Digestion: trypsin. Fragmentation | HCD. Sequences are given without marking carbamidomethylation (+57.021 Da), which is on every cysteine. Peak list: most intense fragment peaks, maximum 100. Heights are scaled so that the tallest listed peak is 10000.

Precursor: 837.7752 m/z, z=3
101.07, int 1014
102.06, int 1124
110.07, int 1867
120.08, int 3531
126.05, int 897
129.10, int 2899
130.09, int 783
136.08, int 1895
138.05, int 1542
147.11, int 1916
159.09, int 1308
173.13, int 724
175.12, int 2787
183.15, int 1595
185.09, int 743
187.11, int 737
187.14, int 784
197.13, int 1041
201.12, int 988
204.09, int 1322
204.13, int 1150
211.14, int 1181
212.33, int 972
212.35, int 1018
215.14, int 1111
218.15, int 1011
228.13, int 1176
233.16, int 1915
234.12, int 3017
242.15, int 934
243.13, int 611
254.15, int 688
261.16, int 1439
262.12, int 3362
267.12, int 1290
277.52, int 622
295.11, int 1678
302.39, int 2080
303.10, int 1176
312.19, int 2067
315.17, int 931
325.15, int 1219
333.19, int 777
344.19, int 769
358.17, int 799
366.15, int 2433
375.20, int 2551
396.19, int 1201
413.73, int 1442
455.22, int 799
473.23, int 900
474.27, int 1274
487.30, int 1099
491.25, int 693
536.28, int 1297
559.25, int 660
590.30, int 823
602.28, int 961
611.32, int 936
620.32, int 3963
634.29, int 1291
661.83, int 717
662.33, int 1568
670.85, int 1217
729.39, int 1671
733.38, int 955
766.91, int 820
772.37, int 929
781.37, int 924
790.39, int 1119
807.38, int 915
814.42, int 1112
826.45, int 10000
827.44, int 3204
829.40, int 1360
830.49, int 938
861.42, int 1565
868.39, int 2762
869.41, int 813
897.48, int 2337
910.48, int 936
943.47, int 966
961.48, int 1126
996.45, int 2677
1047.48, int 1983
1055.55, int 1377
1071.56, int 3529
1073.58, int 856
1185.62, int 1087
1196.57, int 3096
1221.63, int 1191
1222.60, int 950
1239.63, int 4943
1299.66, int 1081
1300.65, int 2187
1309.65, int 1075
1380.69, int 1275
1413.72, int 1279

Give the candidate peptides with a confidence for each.
FLETELVEPLTPSGTAPNQAQLR
Est. probability: 0.99

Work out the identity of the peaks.
imm(Q) at 101.07 | imm(E) at 102.06 | imm(F) at 120.08 | y1 at 175.12 | a2 at 233.16 | b2 at 261.16 | internal PLT at 312.19 | y7(2+) at 413.73 | b4-H2O at 473.23 | y4 at 487.30 | b4 at 491.25 | b5-H2O at 602.28 | y12-H2O(2+) at 611.32 | y12(2+) at 620.32 | y13-H2O(2+) at 661.83 | y13-NH3(2+) at 662.33 | y13(2+) at 670.85 | y6 at 729.39 | b6 at 733.38 | y15-H2O(2+) at 766.91 | b7-H2O at 814.42 | y7 at 826.45 | y7 13C at 827.44 | y8 at 897.48 | b8-H2O at 943.47 | b8 at 961.48 | y10 at 1055.55 | y12-H2O at 1221.63 | y12-NH3 at 1222.60 | y12 at 1239.63

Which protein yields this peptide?
Receptor tyrosine-protein kinase erbB-4 (Erbb4, Q61527, Mus musculus), residues 689 to 711 (not unique: other genes encoding it, 1).

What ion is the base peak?
Peak m/z 826.45 -> y7: the last 7 residues (PNQAQLR), charge 1+.

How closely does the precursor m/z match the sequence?
The m/z should be 837.7745 in theory, so the error is +0.8 ppm.